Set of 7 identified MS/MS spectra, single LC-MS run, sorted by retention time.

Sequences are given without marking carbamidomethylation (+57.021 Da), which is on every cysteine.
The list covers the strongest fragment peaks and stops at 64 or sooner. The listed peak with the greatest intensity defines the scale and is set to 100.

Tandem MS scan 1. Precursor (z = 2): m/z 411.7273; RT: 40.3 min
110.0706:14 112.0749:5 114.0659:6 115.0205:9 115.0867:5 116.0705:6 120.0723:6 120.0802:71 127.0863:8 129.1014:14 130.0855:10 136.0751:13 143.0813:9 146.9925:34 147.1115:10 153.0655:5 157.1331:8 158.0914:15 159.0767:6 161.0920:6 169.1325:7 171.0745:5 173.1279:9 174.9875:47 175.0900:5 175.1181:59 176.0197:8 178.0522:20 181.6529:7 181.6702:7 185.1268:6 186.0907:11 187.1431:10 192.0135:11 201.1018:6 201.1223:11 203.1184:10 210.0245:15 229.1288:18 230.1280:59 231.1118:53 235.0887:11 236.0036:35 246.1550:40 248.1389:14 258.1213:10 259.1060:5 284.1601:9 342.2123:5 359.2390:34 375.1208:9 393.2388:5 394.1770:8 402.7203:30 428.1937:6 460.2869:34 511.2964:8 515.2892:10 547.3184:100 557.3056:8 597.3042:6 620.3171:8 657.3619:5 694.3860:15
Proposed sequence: QFSTIAR, probability 99%
Molecular formula: C36H59N11O11
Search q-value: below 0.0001
Measured neutral mass: 821.440 Da
Peak annotations:
175.1181 → y1
246.1550 → y2
359.2390 → y3
460.2869 → y4
547.3184 → y5
694.3860 → y6
158.0914 → y1-NH3
229.1288 → y2-NH3
342.2123 → y3-NH3
258.1213 → b2-H2O
259.1060 → b2-NH3
248.1389 → a2
402.7203 → precursor-H2O 2+
157.1331 → internal IA-CO
185.1268 → internal IA
120.0802 → immonium F

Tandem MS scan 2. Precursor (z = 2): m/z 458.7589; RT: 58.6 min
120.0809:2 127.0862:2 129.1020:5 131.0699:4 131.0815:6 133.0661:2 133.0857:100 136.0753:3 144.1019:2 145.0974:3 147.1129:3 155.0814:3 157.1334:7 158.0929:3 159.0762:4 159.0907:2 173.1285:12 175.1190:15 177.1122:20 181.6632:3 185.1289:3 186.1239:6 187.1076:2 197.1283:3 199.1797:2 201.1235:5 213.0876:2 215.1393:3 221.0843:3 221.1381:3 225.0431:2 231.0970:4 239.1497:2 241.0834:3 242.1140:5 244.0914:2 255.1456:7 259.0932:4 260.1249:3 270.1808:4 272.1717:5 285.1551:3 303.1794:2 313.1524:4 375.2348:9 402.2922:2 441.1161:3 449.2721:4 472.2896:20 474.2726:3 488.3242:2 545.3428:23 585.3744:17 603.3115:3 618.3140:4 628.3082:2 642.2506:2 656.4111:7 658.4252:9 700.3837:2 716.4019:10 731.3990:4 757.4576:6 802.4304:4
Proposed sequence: EEIGLTVR, probability 99%
Molecular formula: C39H69N11O14
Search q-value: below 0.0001
Measured neutral mass: 915.503 Da
Peak annotations:
175.1190 → y1
375.2348 → y3
488.3242 → y4
545.3428 → y5
658.4252 → y6
259.0932 → b2
158.0929 → y1-NH3
241.0834 → b2-H2O
231.0970 → a2
Likely interfering peptide: SATAISIPR, charge 2, m/z 458.27; its peaks: b2 159.0762, b3 260.1249, y2 272.1717, y4 472.2896, y5 585.3744, y6 656.4111, y7 757.4576

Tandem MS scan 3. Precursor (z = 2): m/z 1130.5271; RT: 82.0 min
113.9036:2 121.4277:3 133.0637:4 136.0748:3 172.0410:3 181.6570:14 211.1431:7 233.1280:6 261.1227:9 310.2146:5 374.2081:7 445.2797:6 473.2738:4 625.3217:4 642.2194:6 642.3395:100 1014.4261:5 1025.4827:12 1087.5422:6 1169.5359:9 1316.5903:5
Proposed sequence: YPLVDGQGNFGSPGNDPPAAMR, probability 90%
Molecular formula: C98H146N28O32S
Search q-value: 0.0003
Measured neutral mass: 2259.040 Da
Peak annotations:
642.3395 → y6
1025.4827 → y10
1169.5359 → y12
1316.5903 → y13
261.1227 → b2
374.2081 → b3
473.2738 → b4
233.1280 → a2
445.2797 → a4
211.1431 → internal PL
310.2146 → internal PLV
136.0748 → immonium Y

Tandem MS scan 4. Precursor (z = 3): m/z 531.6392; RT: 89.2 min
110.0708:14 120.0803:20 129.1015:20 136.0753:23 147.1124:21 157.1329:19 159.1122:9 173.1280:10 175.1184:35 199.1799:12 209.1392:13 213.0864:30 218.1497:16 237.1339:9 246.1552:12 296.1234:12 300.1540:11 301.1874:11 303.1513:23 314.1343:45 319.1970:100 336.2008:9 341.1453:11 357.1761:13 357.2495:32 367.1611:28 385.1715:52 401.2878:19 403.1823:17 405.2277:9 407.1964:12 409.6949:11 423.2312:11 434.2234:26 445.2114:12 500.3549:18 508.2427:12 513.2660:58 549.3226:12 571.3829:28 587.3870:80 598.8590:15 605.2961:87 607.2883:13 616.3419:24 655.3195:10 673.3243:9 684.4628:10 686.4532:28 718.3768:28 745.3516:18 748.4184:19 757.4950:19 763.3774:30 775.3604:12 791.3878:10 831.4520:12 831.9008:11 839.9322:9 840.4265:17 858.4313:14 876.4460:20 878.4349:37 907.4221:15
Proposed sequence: HVVSVNGDTITLPLK, probability 90%
Molecular formula: C71H121N19O22
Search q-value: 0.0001
Measured neutral mass: 1591.896 Da
Peak annotations:
147.1124 → y1
357.2495 → y3
571.3829 → y5
684.4628 → y6
237.1339 → b2
336.2008 → b3
423.2312 → b4
129.1015 → y1-H2O
405.2277 → b4-H2O
209.1392 → a2
110.0708 → immonium H

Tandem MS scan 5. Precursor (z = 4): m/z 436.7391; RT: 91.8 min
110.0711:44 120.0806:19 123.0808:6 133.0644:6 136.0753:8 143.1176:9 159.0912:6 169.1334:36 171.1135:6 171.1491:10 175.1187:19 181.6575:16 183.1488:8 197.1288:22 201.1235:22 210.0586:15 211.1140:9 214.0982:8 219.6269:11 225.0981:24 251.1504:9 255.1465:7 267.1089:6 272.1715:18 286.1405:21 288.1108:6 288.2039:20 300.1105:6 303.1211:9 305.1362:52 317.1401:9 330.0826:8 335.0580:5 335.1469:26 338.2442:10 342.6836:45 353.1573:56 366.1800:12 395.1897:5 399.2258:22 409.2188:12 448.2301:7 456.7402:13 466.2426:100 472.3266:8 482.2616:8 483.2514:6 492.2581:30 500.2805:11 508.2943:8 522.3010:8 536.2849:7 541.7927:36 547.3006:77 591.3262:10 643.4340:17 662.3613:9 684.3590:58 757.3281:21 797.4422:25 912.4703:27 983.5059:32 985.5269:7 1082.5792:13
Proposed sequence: HSQIPVVADIHFQPR, probability 99%
Molecular formula: C79H122N24O21
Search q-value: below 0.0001
Measured neutral mass: 1742.927 Da
Peak annotations:
175.1187 → y1
272.1715 → y2
547.3006 → y4
684.3590 → y5
342.6836 → y5 2+
797.4422 → y6
399.2258 → y6 2+
912.4703 → y7
456.7402 → y7 2+
983.5059 → y8
492.2581 → y8 2+
1082.5792 → y9
541.7927 → y9 2+
591.3262 → y10 2+
225.0981 → b2
353.1573 → b3
466.2426 → b4
662.3613 → b6
255.1465 → y2-NH3
483.2514 → y8-H2O 2+
335.1469 → b3-H2O
448.2301 → b4-H2O
143.1176 → internal VA-CO
169.1334 → internal PV-CO
171.1135 → internal VA
197.1288 → internal PV
251.1504 → internal IH
286.1405 → internal VAD
366.1800 → internal DIH
482.2616 → internal PVVAD
110.0711 → immonium H
120.0806 → immonium F

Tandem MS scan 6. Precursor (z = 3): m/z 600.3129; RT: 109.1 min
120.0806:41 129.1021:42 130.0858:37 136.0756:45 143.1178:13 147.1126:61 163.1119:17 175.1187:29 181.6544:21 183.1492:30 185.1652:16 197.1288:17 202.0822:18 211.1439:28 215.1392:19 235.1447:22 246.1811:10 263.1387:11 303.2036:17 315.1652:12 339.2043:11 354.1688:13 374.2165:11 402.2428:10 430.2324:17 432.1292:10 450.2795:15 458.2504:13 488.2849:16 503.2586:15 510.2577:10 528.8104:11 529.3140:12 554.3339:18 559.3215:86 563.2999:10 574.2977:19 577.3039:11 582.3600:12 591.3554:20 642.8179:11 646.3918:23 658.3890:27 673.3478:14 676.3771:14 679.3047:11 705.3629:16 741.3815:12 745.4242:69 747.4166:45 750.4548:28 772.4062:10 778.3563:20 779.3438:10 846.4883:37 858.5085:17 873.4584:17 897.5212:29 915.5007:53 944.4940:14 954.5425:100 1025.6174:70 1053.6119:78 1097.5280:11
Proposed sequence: YVELSDAYLSVAEALR, probability 99%
Molecular formula: C81H127N19O27
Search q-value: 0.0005
Measured neutral mass: 1797.917 Da
Peak annotations:
175.1187 → y1
488.2849 → y4
559.3215 → y5
658.3890 → y6
745.4242 → y7
858.5085 → y8
263.1387 → b2
778.3563 → b7
574.2977 → b5-H2O
235.1447 → a2
136.0756 → immonium Y
Likely interfering peptide: SNLIGMGVIPLQFPEGK, charge 3, m/z 600.66; its peaks: y1 147.1126, b2 202.0822, b3 315.1652, y4 430.2324, y6 705.3629, b8 772.4062, y8 915.5007

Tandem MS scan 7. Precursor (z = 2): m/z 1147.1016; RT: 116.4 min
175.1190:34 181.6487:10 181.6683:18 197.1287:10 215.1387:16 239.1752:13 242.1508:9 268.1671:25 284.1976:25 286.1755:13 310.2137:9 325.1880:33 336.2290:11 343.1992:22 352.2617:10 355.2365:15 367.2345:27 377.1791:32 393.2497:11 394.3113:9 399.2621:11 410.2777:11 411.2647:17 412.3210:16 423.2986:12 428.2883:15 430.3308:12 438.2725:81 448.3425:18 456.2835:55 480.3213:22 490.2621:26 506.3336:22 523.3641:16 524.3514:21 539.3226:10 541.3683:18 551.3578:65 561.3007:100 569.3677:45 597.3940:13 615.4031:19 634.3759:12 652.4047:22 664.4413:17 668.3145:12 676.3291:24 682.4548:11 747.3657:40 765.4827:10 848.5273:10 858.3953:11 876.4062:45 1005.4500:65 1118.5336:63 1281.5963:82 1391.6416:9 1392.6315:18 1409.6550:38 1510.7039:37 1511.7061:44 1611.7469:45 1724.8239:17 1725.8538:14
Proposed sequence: LGIATLLTTQYLEEADALSDR, probability 99%
Molecular formula: C100H165N25O36
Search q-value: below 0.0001
Measured neutral mass: 2292.189 Da
Peak annotations:
175.1190 → y1
377.1791 → y3
490.2621 → y4
561.3007 → y5
676.3291 → y6
747.3657 → y7
876.4062 → y8
1005.4500 → y9
1118.5336 → y10
1281.5963 → y11
1409.6550 → y12
1510.7039 → y13
1611.7469 → y14
1724.8239 → y15
284.1976 → b3
355.2365 → b4
456.2835 → b5
569.3677 → b6
682.4548 → b7
858.3953 → y8-H2O
1391.6416 → y12-H2O
1392.6315 → y12-NH3
438.2725 → b5-H2O
551.3578 → b6-H2O
664.4413 → b7-H2O
765.4827 → b8-H2O
428.2883 → a5
541.3683 → a6
197.1287 → internal TL-H2O
215.1387 → internal TL
242.1508 → internal GIA
268.1671 → internal IAT-H2O
286.1755 → internal IAT
343.1992 → internal GIAT
399.2621 → internal IATL
1511.7061 → y13 M+1

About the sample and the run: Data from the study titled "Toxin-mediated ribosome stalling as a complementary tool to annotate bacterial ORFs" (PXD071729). The sample was prepared from Mycobacterium tuberculosis H37Rv. The peptides come from proteins digested with trypsin. Acquisition instrument: Orbitrap Eclipse.